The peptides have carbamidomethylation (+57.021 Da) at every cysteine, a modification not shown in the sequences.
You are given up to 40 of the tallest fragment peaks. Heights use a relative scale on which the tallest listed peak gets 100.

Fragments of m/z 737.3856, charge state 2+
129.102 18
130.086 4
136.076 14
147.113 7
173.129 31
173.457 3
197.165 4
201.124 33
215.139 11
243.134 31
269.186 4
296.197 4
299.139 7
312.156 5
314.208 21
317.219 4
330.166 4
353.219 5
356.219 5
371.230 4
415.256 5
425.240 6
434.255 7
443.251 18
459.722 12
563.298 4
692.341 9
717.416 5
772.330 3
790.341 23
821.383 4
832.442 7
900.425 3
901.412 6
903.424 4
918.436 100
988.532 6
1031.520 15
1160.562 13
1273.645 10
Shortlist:
1. SILEIPEEEMRK (99%)
Modified residues: none
Elemental formula: C63H108N16O22S
Taxon: Fusobacterium nucleatum
Peaks accounted for:
ion	m/z
y1+	147.113
y3+	434.255
y4+	563.298
y5+	692.341
y6+	821.383
y7+	918.436
y7++	459.722
y8+	1031.520
y9+	1160.562
y10+	1273.645
b2+	201.124
b3+	314.208
b4+	443.251
y1-H2O+	129.102
y1-NH3+	130.086
y7-H2O+	900.425
y7-NH3+	901.412
b3-H2O+	296.197
b4-H2O+	425.240
a2+	173.129
a4+	415.256
internal LE-CO	215.139
internal LE	243.134
internal ILE	356.219
internal PEEEMR	772.330

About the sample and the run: The sample analysed here came from Fusobacterium nucleatum subsp. nucleatum ATCC 23726. Recorded for this sample: strain: ATCC 23726; material: cells; genome: NZ_CP028109.1. The digestion used trypsin. Precursors were fragmented using HCD; instrument: Orbitrap Fusion.